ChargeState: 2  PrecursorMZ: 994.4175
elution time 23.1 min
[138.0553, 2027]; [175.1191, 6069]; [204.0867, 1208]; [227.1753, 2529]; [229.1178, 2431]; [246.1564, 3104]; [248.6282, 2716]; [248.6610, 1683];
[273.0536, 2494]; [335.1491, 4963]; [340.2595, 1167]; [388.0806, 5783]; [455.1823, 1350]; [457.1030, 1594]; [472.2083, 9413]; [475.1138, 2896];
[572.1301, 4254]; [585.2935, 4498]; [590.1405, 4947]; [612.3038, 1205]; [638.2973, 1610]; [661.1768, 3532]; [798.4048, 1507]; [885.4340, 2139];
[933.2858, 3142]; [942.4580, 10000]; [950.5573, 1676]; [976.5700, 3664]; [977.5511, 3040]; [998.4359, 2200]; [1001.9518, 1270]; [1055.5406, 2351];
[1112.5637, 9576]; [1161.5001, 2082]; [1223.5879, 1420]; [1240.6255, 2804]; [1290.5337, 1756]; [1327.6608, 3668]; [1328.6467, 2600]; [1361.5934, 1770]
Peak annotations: 175.1191 (y1) | 273.0536 (b2) | 335.1491 (y2) | 388.0806 (b3) | 455.1823 (y3-NH3) | 457.1030 (b4-H2O) | 472.2083 (y3) | 475.1138 (b4) | 572.1301 (b5-H2O) | 585.2935 (y4) | 590.1405 (b5) | 612.3038 (y11-NH3++) | 661.1768 (b6) | 798.4048 (y6) | 885.4340 (y7) | 933.2858 (b9) | 942.4580 (y8) | 1055.5406 (y9) | 1112.5637 (y10) | 1223.5879 (y11-NH3) | 1240.6255 (y11) | 1327.6608 (y12)
Proposed peptide: C(+39.99)EDSDASQGLGSNVIHC(+57.02)R - 75%
Observed mass: 1986.820 Da

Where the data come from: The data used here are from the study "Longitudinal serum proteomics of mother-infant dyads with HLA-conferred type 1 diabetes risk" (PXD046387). organism=Homo sapiens. Experimental condition: material: serum; clinical group: HLA-conferred type 1 diabetes risk; time: time of delivery. Proteins were proteolysed with trypsin. Instrument and fragmentation method: Q Exactive HF, HCD.